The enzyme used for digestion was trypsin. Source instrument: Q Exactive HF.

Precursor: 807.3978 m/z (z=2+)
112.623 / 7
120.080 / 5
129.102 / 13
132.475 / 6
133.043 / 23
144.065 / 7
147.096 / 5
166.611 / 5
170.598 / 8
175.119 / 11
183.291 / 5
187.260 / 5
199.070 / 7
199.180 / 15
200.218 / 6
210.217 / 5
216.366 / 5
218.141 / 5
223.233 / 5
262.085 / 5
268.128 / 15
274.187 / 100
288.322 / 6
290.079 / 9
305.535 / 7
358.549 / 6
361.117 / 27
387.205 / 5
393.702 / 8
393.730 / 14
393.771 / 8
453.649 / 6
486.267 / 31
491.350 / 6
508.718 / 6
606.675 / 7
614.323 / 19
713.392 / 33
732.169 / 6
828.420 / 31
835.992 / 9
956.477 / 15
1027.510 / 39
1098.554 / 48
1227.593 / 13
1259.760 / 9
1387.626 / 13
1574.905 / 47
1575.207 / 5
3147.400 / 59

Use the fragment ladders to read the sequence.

The neutral mass calculated from the precursor m/z 807.3978 and charge 2+ is 1612.781 Da.

With water plus a proton (19.018) as the starting point, the y ladder from the C-terminus reads:
y1 175.119: +156.101 = R
y2 274.187: +99.068 = V
y4 486.267: +212.080 = possibly D + P
y5 614.323: +128.056 = Q
y6 713.392: +99.069 = V
y7 828.420: +115.028 = D
y8 956.477: +128.057 = Q
y9 1027.510: +71.033 = A
y10 1098.554: +71.044 = A
y11 1227.593: +129.039 = E
y12 1387.626: +160.033 = C(+57.02)
The gap from the last y ion to the whole peptide (MH+) is 226.16, which corresponds to maybe L/I + L/I

These singly charged ions give only part of the sequence: <226.16>C[Carbamidomethyl]EAAQDVQ<212.080>VR.

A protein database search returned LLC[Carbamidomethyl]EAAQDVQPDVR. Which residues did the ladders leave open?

Gap 226.16 -> LL (226.168)
Gap 212.080 -> PD (212.080)
The whole peptide comes to 1612.788 Da, against 1612.781 measured.

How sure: very high
Assigned peaks: 274.187 is y2 | 1098.554 is y10 | 1027.510 is y9 | 713.392 is y6 | 828.420 is y7 | 486.267 is y4 | 361.117 is internal-C[Carbamidomethyl]EA | 133.043 is C(cam) immonium | 614.323 is y5 | 199.180 is a2 | 956.477 is y8 | 1387.626 is y12 | 1227.593 is y11 | 175.119 is y1 | 290.079 is internal-C[Carbamidomethyl]E | 262.085 is internal-C[Carbamidomethyl]E-CO | 387.205 is b3